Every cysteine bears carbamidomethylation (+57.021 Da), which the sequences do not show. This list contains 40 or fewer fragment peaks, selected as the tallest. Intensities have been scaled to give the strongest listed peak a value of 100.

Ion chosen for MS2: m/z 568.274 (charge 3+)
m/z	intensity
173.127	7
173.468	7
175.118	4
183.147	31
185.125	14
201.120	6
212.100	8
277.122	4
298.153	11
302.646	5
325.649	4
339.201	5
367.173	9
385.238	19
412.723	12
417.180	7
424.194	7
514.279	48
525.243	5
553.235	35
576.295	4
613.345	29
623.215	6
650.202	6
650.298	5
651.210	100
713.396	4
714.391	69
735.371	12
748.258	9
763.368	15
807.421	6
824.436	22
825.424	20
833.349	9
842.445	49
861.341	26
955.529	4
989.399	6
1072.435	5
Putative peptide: R[Label:13C(6)15N(4)]MS[Phospho]GEPIQTVESIR[Label:13C(6)15N(4)]
Confidence in the match: 99%
Other candidates: nothing close
PTMs: a heavy SILAC label on R1, phosphorylation on S3 and a heavy SILAC label on R14 | Chemical formula: C54[13C]12H116N13[15N]8O26PS | Backbone bonds with an ion: 9 of 13 | Source protein: Regulation of nuclear pre-mRNA domain-containing protein 2 (RPRD2, Q5VT52) | Organism: Homo sapiens | Residues the ladder does not order: R1-M2, S3-E5, S12-I13
Labelled peaks: 651.210 b5; 714.391 y6; 842.445 y7; 514.279 y4; 553.235 b5-H3PO4; 613.345 y5; 861.341 b7; 824.436 y7-H2O; 825.424 y7-NH3; 385.238 y3; 763.368 b7-H3PO4; 185.125 y1; 412.723 y7-H2O 2+; 298.153 b2; 748.258 b6; 833.349 a7; 367.173 b3-H3PO4; 173.127 internal TV-CO; 424.194 b4-H3PO4; 623.215 a5; 989.399 b8; 201.120 internal TV; 1072.435 b9-H2O; 339.201 internal PIQ; 955.529 y8; 277.122 b5-H3PO4 2+; 325.649 b6-H3PO4 2+

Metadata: Sample: Homo sapiens. Recorded on Orbitrap Fusion.